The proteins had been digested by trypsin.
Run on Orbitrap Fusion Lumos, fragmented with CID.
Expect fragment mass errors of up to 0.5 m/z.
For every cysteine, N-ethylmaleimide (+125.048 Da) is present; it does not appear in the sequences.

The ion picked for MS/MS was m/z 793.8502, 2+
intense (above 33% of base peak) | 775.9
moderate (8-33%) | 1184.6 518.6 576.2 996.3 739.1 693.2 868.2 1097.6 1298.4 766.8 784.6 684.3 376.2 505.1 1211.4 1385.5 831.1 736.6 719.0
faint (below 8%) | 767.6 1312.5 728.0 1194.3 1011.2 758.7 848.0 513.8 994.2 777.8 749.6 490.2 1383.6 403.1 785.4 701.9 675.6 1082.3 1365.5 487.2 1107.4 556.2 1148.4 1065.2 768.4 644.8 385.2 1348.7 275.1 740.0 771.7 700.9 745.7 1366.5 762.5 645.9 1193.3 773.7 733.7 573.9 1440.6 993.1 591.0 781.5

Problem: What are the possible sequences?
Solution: NSSNSTQEYAETAGK
Posterior probability: 0.99
Alternatives: none

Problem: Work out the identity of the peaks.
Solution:
275.1 y3
376.2 y4
385.2 b4-H2O
403.1 b4
487.2 y5-H2O
505.1 y5
573.9 b6-NH3
576.2 y6
591.0 b6
684.3 y13-H2O²⁺
693.2 y13²⁺
719.0 b7
736.6 y14²⁺
739.1 y7
740.0 y7 isotope
784.6 p-H2O²⁺
831.1 b8-NH3
848.0 b8
868.2 y8
994.2 b9-NH3
996.3 y9
1011.2 b9
1065.2 b10-NH3
1082.3 b10
1097.6 y10
1184.6 y11
1193.3 b11-H2O
1194.3 b11-NH3
1211.4 b11
1298.4 y12
1312.5 b12
1365.5 b13-H2O
1383.6 b13
1385.5 y13
1440.6 b14